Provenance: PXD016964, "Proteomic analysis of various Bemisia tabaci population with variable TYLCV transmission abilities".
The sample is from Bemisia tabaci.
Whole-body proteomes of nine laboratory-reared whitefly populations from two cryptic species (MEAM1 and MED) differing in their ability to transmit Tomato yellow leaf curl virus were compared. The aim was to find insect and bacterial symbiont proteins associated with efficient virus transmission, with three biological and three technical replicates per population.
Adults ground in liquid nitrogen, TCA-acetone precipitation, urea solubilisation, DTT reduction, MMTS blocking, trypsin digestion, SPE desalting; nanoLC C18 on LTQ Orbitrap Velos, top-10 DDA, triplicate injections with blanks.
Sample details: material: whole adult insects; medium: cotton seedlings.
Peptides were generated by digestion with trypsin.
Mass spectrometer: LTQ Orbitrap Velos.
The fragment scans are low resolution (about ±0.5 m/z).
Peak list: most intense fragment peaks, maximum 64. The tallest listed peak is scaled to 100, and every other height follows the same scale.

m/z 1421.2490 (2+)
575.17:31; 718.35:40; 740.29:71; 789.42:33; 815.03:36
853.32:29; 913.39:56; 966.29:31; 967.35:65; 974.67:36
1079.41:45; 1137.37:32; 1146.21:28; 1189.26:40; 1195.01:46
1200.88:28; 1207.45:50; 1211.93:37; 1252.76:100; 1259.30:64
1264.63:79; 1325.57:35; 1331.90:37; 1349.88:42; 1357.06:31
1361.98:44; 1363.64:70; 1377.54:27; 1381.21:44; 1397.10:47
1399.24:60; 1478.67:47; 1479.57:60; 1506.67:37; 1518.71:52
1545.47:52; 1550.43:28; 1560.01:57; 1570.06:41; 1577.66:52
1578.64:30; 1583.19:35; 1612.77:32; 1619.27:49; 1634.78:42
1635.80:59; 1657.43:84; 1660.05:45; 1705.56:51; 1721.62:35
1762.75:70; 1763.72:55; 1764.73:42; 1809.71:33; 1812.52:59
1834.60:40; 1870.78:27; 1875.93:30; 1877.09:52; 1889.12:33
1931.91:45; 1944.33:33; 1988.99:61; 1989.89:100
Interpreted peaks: y5 (575.17), y13 (1377.54), y14 +T (1478.67), y15 +V (1577.66), y15^2+ (789.42), y16 +G (1634.78), y17 +A (1705.56), y18 +G (1762.75), y19 +I (1875.93), y20 +I (1988.99), b7 (740.29), b8 +L (853.32), b9 +I (966.29), b10 +I (1079.41), b12 +GA (1207.45), b14 +GV (1363.64), y12 or b13 (1264.63), y15 iso1 (1578.64), y18 iso1 (1763.72)
Leading candidate: [Gln->pyro-Glu]-QSANDQLLIIGAGVTLYEALAAADELAK
Match probability: 0.90
Elemental formula: C126H205N31O43
Monoisotopic mass: 2840.4808 Da
Precursor error: +0.9 ppm
Matched intensity: 30%
Cleavages seen: 10 of 27
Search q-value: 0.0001
Stretches of unproven order: Q1-L7, L16-A23, D24-K28